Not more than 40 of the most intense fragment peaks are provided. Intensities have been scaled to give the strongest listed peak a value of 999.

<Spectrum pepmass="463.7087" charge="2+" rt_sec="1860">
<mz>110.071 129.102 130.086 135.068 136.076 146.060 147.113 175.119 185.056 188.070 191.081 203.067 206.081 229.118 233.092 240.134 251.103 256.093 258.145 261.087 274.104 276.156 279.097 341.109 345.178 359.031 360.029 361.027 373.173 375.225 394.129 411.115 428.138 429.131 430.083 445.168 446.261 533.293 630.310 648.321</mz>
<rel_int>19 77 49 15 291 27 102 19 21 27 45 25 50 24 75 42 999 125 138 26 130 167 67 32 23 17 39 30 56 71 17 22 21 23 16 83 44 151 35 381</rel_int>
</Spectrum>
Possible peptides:
#1 DYDSAVEK | 99%
Modifications: none; Formula: C39H59N9O17; Theoretical neutral mass: 925.4029 Da; Bond coverage: 6 of 7; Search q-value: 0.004; Measured neutral mass: 925.403 Da
Matched peaks: [(129.102, "y1-H2O+"), (130.086, "y1-NH3+"), (136.076, "imm Y"), (147.113, "y1+"), (185.056, "int DS-H2O"), (203.067, "int DS"), (229.118, "int VE"), (251.103, "a2+"), (256.093, "int DSA-H2O"), (258.145, "y2-H2O+"), (261.087, "b2-H2O+"), (274.104, "int DSA"), (276.156, "y2+"), (279.097, "b2+"), (373.173, "int DSAV"), (375.225, "y3+"), (394.129, "b3+"), (446.261, "y4+"), (533.293, "y5+"), (630.310, "y6-H2O+"), (648.321, "y6+")]

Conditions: The sample was obtained from Bombyx mori. Recorded for this sample: material: whole animal; time: egg, freshly laid (white); stage: egg. Digest: trypsin. Instrument = Orbitrap Exploris 480; fragmentation = HCD.